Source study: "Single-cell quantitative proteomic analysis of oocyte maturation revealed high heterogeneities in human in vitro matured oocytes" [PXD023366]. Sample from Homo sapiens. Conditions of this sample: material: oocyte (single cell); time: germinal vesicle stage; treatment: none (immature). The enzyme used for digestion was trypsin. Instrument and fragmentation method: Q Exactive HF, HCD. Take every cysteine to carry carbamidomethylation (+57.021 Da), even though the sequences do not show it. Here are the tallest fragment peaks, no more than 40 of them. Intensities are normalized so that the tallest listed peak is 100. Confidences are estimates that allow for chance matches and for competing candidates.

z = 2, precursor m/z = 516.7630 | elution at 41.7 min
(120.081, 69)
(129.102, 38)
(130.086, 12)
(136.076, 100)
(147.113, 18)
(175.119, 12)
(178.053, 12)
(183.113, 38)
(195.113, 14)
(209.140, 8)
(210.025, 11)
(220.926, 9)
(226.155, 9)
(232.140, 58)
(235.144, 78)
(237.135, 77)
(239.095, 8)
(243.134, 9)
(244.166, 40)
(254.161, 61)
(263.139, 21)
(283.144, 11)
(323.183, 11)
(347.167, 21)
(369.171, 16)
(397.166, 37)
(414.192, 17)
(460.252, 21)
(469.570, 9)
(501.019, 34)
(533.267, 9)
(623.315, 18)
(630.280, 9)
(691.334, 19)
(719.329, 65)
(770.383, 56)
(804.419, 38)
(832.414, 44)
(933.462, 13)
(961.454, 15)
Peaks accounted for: 120.081 (immonium F), 136.076 (immonium Y), 175.119 (y1), 232.140 (y2), 235.144 (a2), 263.139 (b2), 347.167 (y3), 460.252 (y4), 623.315 (y5), 770.383 (y6)
Peptide: YVFYLN[+0.9840]GR
Probability correct: 99%
Other candidates: none close
Modifications: deamidation on N6
Molecular formula: C50H69N11O13
Theoretical neutral mass: 1031.5076 Da
Explained intensity: 39%
Bonds covered: 6 of 7
Protein match: NACHT, LRR and PYD domains-containing protein 14 (NLRP14, Q86W24)
Organism: Homo sapiens
Observed mass: 1031.511 Da
Order not shown by the fragments: Y1-V2